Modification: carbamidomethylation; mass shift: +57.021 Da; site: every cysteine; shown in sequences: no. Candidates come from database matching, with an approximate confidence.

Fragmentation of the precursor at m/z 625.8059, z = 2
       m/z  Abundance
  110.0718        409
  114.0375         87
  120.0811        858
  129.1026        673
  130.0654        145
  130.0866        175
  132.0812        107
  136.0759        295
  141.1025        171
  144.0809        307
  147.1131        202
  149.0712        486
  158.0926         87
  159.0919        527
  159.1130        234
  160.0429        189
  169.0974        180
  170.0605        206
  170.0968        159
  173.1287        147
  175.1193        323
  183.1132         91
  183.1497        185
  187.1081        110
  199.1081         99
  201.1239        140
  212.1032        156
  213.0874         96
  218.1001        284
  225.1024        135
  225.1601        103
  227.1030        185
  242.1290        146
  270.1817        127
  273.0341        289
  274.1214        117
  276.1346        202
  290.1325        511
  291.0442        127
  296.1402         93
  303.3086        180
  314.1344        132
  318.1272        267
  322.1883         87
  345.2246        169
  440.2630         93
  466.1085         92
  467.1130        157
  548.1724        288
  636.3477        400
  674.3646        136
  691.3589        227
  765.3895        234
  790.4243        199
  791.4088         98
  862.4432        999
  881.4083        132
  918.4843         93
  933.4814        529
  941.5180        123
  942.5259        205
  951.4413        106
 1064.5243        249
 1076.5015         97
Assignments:
- y7, 862.4432
- immonium F, 120.0811
- y8, 933.4814
- immonium W, 159.0919
- a2, 290.1325
- y5, 636.3477
- y1, 175.1193
- b2, 318.1272
- y9, 1064.5243
- y6, 765.3895
- internal-PES, 314.1344
- y2, 322.1883
- y1-NH3, 158.0926
Candidates:
* WMAPESINFR, 0.99
Theoretical neutral mass: 1249.5914 Da; Precursor mass error: +4.7 ppm; Explained intensity: 36%; Bond coverage: 7 of 9; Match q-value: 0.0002; From protein: Focal adhesion kinase 1 (Ptk2, P34152); Location: 588-597; Measured neutral mass: 1249.597 Da; Order not fixed by the main ion series: S6-N8

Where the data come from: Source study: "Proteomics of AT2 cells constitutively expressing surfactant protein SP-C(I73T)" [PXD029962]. The sample derives from Mus musculus. AT2 cells isolated, proteins extracted by MPLEx, reduced, alkylated, trypsin digested, C18 desalted; nanoLC (70 cm C18) on Q Exactive HF-X, data-dependent HCD, label-free. Experimental condition: strain: C57BL/6J; material: isolated lung alveolar type 2 cells; genotype: Sftpc I73T knock-in with Emc3 deletion in AT2 cells (I73T/CreERT;Emc3 flox/flox). Digestion enzyme: trypsin. Fragmented by HCD.